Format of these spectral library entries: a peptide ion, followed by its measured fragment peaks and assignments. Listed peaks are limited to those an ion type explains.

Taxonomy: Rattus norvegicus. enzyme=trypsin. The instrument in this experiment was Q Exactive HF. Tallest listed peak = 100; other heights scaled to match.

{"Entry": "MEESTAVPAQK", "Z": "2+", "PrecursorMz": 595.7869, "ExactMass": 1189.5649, "mass": [84.045, 84.081, 101.071, 102.055, 104.053, 129.102, 130.086, 147.112, 233.095, 257.162, 258.144, 261.090, 275.170, 297.155, 346.209, 443.260, 542.331, 613.362, 714.412, 801.435, 930.482], "ab": [21, 33, 27, 10, 32, 66, 14, 37, 41, 8, 12, 33, 8, 18, 7, 100, 8, 6, 6, 11, 10], "ann": ["imm E-18", "imm K-17", "imm Q", "imm E", "imm M", "y1-18", "y1-17", "y1", "a2", "y2-18", "y2-17", "b2", "y2", "internal PAQ", "y3", "y4", "y5", "y6", "y7", "y8", "y9"]}
Confidence: strong

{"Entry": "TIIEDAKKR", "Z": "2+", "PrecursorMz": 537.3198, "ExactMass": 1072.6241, "mass": [84.081, 86.097, 112.087, 129.113, 175.119, 187.144, 215.139, 243.134, 303.214, 309.192, 328.223, 364.706, 373.711, 430.253, 431.311, 486.797, 502.345, 528.319, 617.372, 746.414, 859.499], "ab": [9, 24, 2, 1, 17, 100, 43, 4, 2, 2, 3, 3, 5, 26, 2, 5, 13, 1, 15, 30, 49], "ann": ["imm K-17", "imm L/I", "imm R-17", "imm R", "y1", "a2", "b2", "internal IE", "y2", "y5(2+)", "b3", "y6-18(2+)", "y6(2+)", "y7(2+)", "y3", "y8(2+)", "y4", "prec-18(2+)", "y5", "y6", "y7"]}
Confidence: very strong

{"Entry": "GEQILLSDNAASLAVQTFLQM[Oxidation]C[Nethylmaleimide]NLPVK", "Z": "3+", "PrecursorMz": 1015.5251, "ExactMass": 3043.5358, "mass": [227.175, 242.151, 315.129, 343.233, 400.217, 428.212, 456.315, 541.298, 654.377, 798.414, 945.451, 1009.511, 1056.474, 1073.503, 1122.587, 1186.606, 1187.574, 1199.568, 1333.651, 1334.646, 1434.698, 1545.743, 1562.760, 1661.831, 1732.881], "ab": [14, 13, 100, 82, 13, 39, 12, 38, 20, 20, 19, 16, 16, 35, 16, 36, 20, 14, 20, 27, 34, 22, 29, 16, 14], "ann": ["internal IL", "internal QI", "b3", "y3", "a4", "b4", "y4", "b5", "b6", "y6", "y7", "prec-18(3+)", "y8-17", "y8", "y9-64", "y9", "y21-17(2+)", "b12", "y10", "y10 M+1", "y11", "y12-17", "y12", "y13", "y14"]}
Confidence: strong

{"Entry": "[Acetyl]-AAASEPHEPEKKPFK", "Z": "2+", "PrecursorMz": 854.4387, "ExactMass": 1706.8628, "mass": [129.102, 130.086, 147.112, 185.092, 207.123, 212.102, 217.133, 228.132, 230.114, 235.119, 245.127, 256.128, 257.195, 294.180, 325.149, 343.159, 355.197, 364.159, 373.220, 391.233, 454.192, 483.293, 501.318, 519.327, 609.831, 618.839, 619.341, 647.421, 706.312, 718.347, 726.876, 835.354, 845.421, 873.522, 1002.553, 1139.618, 1189.547, 1236.677, 1299.623, 1317.646, 1452.734, 1453.725], "ab": [23, 7, 14, 53, 6, 8, 12, 11, 4, 37, 15, 52, 5, 15, 34, 18, 10, 24, 10, 100, 12, 19, 6, 11, 10, 45, 45, 8, 16, 8, 7, 44, 16, 53, 15, 6, 5, 42, 8, 34, 5, 8], "ann": ["y1-18", "y1-17", "y1", "b2", "internal PH-28", "internal AAS-18", "internal PF-28", "a3", "internal AAS", "internal PH", "internal PF", "b3", "internal KK", "y2", "b4-18", "b4", "internal PEK", "internal EPH", "y3-18", "y3", "b5-18", "internal PEKK", "y4-18", "y4", "y10-18(2+)", "y10(2+)", "y10(2+) M+1", "y5", "b7", "internal PHEPEK", "y12(2+)", "b8", "prec-18(2+)", "y7", "y8", "y9", "b11", "y10", "b12-18", "b12", "y12", "y12 M+1"]}
Confidence: very strong